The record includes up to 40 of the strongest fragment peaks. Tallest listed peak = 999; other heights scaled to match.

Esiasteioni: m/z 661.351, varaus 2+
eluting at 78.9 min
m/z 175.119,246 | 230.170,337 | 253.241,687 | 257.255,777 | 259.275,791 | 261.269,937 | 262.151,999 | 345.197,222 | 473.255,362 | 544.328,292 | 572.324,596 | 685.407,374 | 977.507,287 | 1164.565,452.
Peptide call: [TMT6plex]-DQVIYPDSR
Estimated confidence: almost certain, 99%
Alternatives: nothing close
Matched intensity: 50%
Bond coverage: 6 of 8
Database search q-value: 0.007
Source protein: ATP-binding cassette, subfamily D (ALD), member 3 (MGAL_10B049495, A0A8B6FRN5)
Residues: 518-526
Taxon: Mytilus galloprovincialis
Residues the ladder does not order: Y5-D7
Assigned peaks: y1+ at 175.119, y2+ at 262.151, y8+ at 977.507, b1+ at 345.197, b2+ at 473.255, b3+ at 572.324, b4+ at 685.407, a3+ at 544.328, tag ion at 230.170

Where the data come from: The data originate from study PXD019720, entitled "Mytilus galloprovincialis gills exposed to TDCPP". The sample analysed here came from Mytilus galloprovincialis. Experimental condition: run type: fraction series; material: gills; mixed conditions: control, solvent control (acetone) and TDCPP 10 µg/L at 7 and 28 days; extract: high pH reversed-phase peptide fraction; fraction: fraction 2. The protease used was trypsin. The spectra were recorded on LTQ Orbitrap Elite.